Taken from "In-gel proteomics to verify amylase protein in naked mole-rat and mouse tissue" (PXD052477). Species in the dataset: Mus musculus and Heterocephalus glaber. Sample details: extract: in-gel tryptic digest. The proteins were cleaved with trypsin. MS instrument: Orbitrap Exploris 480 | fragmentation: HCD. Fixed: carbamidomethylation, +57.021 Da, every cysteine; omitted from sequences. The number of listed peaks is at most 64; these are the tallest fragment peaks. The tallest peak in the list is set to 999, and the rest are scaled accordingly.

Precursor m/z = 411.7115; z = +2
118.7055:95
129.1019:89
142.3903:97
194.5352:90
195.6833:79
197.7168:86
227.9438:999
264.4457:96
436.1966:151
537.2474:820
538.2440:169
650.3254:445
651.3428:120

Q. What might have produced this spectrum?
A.
* ATITCTR (confidence 95%)

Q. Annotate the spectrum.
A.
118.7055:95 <unassigned>
129.1019:89 <unassigned>
142.3903:97 <unassigned>
194.5352:90 <unassigned>
195.6833:79 <unassigned>
197.7168:86 <unassigned>
227.9438:999 <unassigned>
264.4457:96 <unassigned>
436.1966:151 <y3>
537.2474:820 <y4>
538.2440:169 <unassigned>
650.3254:445 <y5>
651.3428:120 <unassigned>

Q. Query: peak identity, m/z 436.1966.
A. Ion: y3. m/z: 436.1966. Corresponds to the last 3 residues (CTR), charge 1+.

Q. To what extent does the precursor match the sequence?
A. Calc. m/z 411.7105, error +2.3 ppm.

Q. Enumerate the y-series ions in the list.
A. y3, y4 and y5.